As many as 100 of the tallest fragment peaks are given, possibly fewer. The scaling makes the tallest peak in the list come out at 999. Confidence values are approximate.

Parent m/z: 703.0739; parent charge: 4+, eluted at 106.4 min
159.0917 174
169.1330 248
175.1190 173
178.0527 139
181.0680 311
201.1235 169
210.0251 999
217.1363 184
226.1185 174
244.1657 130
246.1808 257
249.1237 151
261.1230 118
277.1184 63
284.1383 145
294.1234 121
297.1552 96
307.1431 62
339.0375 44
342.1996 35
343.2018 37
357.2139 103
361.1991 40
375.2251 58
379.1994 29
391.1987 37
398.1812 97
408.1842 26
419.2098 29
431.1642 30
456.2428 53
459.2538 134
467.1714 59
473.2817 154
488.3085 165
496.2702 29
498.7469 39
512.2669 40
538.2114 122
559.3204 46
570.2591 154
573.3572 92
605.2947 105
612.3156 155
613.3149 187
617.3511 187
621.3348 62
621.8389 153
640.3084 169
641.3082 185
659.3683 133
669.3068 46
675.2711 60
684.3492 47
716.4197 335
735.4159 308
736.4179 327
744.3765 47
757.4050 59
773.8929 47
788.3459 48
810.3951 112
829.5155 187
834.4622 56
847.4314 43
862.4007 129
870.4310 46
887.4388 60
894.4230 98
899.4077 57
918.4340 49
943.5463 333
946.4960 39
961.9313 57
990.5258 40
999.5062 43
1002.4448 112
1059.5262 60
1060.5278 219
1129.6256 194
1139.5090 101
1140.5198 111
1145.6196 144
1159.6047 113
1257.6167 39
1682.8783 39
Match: PQASFDQLHMVSETVHDVLHAC[+57.0215]C[+57.0215]K
Chance of being right: 90%
Elemental formula: C119H185N35O38S3
Theoretical neutral mass: 2808.2782 Da
Backbone bonds with an ion: 11 of 23
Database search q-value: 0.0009
Specificity: one end was not made by the enzyme
Order not fixed by the main ion series: P1-Q2, S4-L8, H9-V15, C23-K24
Labelled peaks:
- b2, 226.1185
- b3, 297.1552
- y2, 307.1431
- y3, 467.1714
- y4, 538.2114
- y9^2, 570.2591
- y5, 675.2711
- y6, 788.3459
- b8, 887.4388
- b17^2, 961.9313
- y8, 1002.4448
- y9, 1139.5090
- y9 iso1, 1140.5198

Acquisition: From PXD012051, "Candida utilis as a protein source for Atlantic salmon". The origin of the sample is Salmo salar. Protease used: trypsin. MS instrument: Q Exactive.